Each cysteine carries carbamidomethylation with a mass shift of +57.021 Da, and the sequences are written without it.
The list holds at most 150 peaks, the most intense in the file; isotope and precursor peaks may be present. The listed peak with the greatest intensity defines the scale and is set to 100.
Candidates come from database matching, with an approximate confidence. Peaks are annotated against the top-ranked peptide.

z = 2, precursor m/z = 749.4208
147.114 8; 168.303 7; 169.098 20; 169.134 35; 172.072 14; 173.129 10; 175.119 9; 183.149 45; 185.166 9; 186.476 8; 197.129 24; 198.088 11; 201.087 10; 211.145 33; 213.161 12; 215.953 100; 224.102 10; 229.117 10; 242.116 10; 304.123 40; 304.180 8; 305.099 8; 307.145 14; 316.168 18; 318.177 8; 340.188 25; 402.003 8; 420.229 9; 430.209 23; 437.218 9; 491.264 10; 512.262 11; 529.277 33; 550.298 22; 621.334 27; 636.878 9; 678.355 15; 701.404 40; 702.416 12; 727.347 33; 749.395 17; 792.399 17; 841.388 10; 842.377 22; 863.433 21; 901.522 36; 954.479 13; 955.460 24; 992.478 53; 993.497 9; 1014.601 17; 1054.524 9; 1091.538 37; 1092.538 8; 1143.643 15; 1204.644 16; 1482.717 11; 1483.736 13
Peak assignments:
147.114  y1
307.145  y2
420.229  y3
491.264  y4
701.404  y6
901.522  y8
1014.601  y9
1143.643  y10
242.116  b3
224.102  b3-H2O
Peptide call: GSPIEISLPIALCK [99%]
Elemental formula: C67H116N16O20S
Theoretical neutral mass: 1496.8273 Da
Bonds covered: 9 of 13
Probably mixed in: HIADLAGNAEVILPVPAFNVINGGSHAGNK/4 at m/z 749.65, with y3 318.177, b4 437.218, b5 550.298, b6 621.334, b7 678.355, y8 727.347, b8 792.399, y10 954.479, b10 992.478, b12 1204.644

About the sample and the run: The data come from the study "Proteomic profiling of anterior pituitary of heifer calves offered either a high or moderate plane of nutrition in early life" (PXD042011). The sample was taken from Bos taurus. Cleavage enzyme: trypsin. The measurements used Q Exactive HF as the mass spectrometer and HCD for fragmentation.